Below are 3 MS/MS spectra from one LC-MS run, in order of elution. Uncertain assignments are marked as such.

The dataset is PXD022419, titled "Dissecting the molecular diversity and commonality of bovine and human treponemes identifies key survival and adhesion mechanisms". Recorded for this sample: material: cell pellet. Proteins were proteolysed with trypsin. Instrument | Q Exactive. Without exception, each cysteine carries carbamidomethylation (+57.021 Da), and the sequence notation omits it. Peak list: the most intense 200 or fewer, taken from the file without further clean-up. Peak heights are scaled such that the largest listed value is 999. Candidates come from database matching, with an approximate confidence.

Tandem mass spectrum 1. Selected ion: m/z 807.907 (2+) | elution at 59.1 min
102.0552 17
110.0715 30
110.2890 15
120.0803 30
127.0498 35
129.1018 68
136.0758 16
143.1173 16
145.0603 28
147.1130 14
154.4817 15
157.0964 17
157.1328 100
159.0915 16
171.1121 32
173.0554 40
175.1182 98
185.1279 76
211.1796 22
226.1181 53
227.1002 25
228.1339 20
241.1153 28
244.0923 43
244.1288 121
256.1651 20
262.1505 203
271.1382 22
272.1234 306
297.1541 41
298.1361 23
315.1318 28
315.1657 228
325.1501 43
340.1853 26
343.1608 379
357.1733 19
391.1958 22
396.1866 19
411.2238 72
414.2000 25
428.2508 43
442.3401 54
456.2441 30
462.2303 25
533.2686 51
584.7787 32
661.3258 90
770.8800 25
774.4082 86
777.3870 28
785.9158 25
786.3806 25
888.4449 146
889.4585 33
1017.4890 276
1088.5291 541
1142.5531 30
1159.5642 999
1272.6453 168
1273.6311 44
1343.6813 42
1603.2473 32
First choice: unassigned

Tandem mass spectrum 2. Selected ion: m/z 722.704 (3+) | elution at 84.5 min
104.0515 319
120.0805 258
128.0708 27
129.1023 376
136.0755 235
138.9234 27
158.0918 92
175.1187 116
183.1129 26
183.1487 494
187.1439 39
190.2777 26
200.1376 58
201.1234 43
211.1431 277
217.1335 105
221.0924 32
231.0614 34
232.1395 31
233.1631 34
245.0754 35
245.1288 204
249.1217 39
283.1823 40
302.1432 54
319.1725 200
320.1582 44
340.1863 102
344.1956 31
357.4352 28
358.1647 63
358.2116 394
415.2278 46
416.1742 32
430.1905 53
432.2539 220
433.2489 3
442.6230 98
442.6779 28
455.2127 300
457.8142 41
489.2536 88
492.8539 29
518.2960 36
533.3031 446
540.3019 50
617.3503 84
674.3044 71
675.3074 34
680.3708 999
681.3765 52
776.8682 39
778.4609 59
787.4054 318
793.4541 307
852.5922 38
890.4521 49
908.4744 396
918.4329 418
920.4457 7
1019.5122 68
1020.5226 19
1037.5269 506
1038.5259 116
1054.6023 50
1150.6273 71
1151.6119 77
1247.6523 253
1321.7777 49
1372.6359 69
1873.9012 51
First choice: no peptide assigned
A peptide near this m/z would explain some peaks: DDAKPFLMPIEDIFTISGR (3+), giving 175.1187 (y1) | 231.0614 (b2) | 232.1395 (y2) | 319.1725 (y3) | 430.1905 (b4) | 432.2539 (y4) | 533.3031 (y5) | 680.3708 (y6) | 793.4541 (y7) | 918.4329 (b8) | 1037.5269 (y9)

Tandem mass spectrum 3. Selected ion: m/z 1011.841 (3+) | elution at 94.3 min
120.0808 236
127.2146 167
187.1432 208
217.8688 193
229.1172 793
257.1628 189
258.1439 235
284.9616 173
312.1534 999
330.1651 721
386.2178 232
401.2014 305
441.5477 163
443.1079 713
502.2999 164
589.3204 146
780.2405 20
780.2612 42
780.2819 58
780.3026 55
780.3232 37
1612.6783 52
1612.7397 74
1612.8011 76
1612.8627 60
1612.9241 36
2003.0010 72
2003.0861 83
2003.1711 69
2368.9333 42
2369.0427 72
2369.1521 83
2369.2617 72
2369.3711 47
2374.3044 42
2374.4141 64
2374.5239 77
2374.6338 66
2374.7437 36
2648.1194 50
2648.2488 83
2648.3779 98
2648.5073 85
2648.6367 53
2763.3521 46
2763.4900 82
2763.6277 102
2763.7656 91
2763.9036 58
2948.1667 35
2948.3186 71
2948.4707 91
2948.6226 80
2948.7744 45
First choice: IDTIAVDSAAVEHVFEEAFALTDSVQQK 0.60 / none of these 0.40
Ions assigned: 120.0808 (imm F) | 229.1172 (b2) | 258.1439 (y2-NH3) | 312.1534 (b3-H2O) | 330.1651 (b3) | 401.2014 (int(DTIA)) | 502.2999 (y4) | 589.3204 (y5) | 1612.8011 (y14)